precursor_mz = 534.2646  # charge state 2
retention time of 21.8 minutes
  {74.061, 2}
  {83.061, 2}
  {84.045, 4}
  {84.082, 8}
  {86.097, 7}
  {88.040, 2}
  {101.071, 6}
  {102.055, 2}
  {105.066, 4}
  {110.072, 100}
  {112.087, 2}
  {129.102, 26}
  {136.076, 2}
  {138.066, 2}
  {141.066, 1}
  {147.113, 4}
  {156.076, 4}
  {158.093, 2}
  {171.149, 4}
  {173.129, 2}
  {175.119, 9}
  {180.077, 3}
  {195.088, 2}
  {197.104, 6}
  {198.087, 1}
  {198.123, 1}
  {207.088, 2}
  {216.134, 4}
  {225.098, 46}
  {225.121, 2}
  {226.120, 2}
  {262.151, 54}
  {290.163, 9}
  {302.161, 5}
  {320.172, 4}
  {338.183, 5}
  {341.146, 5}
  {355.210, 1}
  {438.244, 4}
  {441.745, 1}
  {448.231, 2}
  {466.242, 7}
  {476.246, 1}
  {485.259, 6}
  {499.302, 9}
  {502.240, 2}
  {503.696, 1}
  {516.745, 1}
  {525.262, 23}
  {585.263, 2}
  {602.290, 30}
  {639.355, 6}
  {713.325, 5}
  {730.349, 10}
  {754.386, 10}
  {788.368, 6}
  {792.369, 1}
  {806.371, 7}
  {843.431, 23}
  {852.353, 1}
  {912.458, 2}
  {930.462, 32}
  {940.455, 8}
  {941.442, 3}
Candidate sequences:
1. HSIQPQDSR | 99%
Molecular formula: C43H70N16O16
Calculated monoisotopic mass: 1066.5156 Da
Share of listed intensity explained: 73%
Bonds covered: 6 of 8
Protein: Centrosomal protein of 68 kDa (Cep68, Q8C0D9)
Protein's organism: Mus musculus
Neutral mass: 1066.515 Da
Assigned peaks: 84.045 Q-NH3 immonium, 86.097 L/I immonium, 88.040 D immonium, 101.071 Q immonium, 110.072 H immonium, 112.087 R-NH3 immonium, 158.093 y1-NH3, 175.119 y1, 197.104 a2, 198.123 QP-CO internal, 207.088 b2-H2O, 225.098 b2, 226.120 QP internal, 262.151 y2, 320.172 b3-H2O, 338.183 b3, 341.146 PQD internal, 438.244 a4, 448.231 b4-H2O, 466.242 b4, 525.262 precursor-H2O^2+, 585.263 y5-NH3, 602.290 y5, 713.325 y6-NH3, 730.349 y6, 788.368 b7-H2O, 843.431 y7, 912.458 y8-H2O, 930.462 y8

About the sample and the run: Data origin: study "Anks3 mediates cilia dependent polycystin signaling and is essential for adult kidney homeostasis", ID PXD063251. The sample was prepared from Mus musculus. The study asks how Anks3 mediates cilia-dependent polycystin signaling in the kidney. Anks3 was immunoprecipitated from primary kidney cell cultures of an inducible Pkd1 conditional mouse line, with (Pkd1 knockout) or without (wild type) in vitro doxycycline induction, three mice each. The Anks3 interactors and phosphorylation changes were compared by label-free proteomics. Conditions of this sample: strain: Pkd1 flox/flox; Pax8rtTA; TetOCre; material: primary kidney cell culture; extract: anti-Anks3 immunoprecipitate, 75 kDa gel band. The proteins underwent trypsin digestion. Instrument: Q Exactive Plus.